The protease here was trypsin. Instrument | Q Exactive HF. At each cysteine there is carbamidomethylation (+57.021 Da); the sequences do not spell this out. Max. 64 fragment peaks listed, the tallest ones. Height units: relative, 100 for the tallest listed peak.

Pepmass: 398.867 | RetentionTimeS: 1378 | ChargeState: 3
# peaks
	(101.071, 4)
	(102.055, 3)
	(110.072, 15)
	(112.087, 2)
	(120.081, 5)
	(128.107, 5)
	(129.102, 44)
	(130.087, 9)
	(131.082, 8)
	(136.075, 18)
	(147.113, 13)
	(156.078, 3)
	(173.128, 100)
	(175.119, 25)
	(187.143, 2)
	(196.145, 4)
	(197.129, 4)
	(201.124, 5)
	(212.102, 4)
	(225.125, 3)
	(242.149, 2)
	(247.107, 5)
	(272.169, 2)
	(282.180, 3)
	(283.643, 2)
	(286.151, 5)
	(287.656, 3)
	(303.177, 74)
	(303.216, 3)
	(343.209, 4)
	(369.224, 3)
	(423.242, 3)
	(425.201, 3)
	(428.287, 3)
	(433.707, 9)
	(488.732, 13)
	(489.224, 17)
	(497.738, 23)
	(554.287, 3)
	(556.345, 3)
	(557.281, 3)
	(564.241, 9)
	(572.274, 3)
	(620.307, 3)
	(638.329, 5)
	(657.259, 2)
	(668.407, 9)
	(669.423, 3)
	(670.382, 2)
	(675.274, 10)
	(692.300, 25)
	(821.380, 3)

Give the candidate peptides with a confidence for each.
SLQYERDQR [99%]

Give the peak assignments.
* 101.071 = imm. Q
* 102.055 = imm. E
* 112.087 = imm. R-NH3
* 136.075 = imm. Y
* 173.128 = a2
* 175.119 = y1
* 201.124 = b2
* 242.149 = int. LQ
* 286.151 = y2-NH3
* 287.656 = y4 2+
* 303.177 = y2
* 425.201 = y6-NH3 2+
* 433.707 = y6 2+
* 488.732 = y7-H2O 2+
* 489.224 = y7-NH3 2+
* 497.738 = y7 2+
* 554.287 = y8 2+
* 557.281 = y4-NH3
* 564.241 = int. YERD